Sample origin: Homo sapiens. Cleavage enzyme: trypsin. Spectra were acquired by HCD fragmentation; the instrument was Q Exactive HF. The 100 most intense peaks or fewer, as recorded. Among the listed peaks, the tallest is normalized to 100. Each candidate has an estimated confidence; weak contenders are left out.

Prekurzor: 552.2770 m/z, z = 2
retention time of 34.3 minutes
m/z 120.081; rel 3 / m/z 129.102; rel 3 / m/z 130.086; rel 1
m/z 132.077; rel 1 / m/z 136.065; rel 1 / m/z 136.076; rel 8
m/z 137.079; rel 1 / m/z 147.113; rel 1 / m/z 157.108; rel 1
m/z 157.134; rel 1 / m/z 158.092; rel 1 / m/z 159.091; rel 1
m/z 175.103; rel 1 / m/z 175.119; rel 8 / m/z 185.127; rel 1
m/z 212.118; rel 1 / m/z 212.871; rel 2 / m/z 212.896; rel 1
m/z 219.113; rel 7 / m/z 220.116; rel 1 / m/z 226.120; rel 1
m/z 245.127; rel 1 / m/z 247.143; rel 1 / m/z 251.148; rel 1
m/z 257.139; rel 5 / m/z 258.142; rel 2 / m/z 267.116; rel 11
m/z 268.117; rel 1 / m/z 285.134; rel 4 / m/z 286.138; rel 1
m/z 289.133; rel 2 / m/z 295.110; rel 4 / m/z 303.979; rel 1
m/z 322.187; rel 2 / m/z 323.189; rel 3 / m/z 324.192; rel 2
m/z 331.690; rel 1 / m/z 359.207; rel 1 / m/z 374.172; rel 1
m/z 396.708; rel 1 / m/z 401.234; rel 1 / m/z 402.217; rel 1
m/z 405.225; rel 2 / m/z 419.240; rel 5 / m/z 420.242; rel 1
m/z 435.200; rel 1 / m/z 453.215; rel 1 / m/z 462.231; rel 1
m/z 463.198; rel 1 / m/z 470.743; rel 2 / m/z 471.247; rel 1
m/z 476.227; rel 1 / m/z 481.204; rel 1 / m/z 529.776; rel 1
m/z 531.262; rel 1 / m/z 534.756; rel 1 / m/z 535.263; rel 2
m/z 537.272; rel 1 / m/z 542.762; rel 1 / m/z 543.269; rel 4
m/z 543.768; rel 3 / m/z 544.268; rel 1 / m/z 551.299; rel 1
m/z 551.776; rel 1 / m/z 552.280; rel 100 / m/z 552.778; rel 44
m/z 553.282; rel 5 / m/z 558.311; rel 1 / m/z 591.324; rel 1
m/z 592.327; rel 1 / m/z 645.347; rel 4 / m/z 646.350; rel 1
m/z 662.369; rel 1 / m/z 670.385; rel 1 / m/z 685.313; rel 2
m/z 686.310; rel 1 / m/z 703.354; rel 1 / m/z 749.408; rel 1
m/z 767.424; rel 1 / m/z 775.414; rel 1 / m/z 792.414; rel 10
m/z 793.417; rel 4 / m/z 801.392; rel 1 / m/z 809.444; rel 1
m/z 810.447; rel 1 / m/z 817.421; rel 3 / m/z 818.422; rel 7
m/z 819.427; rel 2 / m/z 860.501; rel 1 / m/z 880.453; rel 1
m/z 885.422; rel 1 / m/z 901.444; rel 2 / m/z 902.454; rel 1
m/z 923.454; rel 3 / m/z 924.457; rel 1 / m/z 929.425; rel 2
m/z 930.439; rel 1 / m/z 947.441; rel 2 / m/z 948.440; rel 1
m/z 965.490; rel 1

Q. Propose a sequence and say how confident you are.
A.
1) YMFSRPFR	99%

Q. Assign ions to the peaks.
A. p++ (552.280), p++ isotope (552.778), a2 (267.116), y6-NH3 (792.414), y1 (175.119), Y immonium (136.076), p++ 2nd isotope (553.282), y3 (419.240), p-H2O++ (543.269), y5-NH3 (645.347), b2 (295.110), y6-NH3 isotope (793.417), y7-NH3 (923.454), F immonium (120.081), p-H2O++ isotope (543.768), a7 (901.444), y7++ (470.743), b7 (929.425), y6++ (405.225), y2 (322.187), b5 (685.313), y5-NH3 isotope (646.350), y7-NH3 isotope (924.457), y6 (809.444), a2 isotope (268.117), y6-NH3++ (396.708), y7-NH3++ (462.231), y4-NH3 (558.311), a7 isotope (902.454), y3 isotope (420.242), y5++ (331.690), y1-NH3 (158.092), y3-NH3 (402.217), y5 (662.369), y1-H2O (157.108), y6 isotope (810.447), y7++ isotope (471.247), b5 isotope (686.310), p-H2O++ 2nd isotope (544.268), internal PF (245.127), Y immonium isotope (137.079)